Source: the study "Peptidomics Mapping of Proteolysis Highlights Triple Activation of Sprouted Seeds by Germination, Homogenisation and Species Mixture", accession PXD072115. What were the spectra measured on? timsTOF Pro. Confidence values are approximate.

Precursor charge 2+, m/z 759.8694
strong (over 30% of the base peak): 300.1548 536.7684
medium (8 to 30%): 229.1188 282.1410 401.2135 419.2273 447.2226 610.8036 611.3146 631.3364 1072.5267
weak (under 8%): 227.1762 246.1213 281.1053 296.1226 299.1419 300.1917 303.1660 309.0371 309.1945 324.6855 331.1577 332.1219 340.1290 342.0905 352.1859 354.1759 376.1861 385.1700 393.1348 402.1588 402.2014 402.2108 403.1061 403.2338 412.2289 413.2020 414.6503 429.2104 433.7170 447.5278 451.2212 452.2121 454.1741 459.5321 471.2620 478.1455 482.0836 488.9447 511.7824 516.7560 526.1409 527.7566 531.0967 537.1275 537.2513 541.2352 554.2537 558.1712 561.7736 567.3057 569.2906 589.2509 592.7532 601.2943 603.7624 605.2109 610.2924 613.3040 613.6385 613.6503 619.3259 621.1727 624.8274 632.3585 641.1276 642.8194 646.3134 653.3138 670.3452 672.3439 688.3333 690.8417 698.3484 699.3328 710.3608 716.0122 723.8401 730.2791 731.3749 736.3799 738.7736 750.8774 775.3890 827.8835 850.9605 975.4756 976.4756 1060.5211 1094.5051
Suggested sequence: EVAFPGSAEEVDRL (90%)
PTMs: none
Elemental formula: C66H103N17O24
Precursor mass error: -7.9 ppm
Cleavages seen: 8 of 13
Order not shown by the fragments: E1-V2, A8-E9, E10-V11, D12-L14
Interpreted peaks: 229.1188 b2 | 282.1410 b3-H2O | 300.1548 b3 | 403.2338 y3 | 419.2273 a4 | 429.2104 b4-H2O | 447.2226 b4 | 451.2212 y8-NH3 2+ | 527.7566 y10-H2O 2+ | 536.7684 y10 2+ | 601.2943 b6 | 610.2924 y11 2+ | 631.3364 y5 | 688.3333 b7 | 750.8774 parent-H2O 2+ | 975.4756 y9 | 1072.5267 y10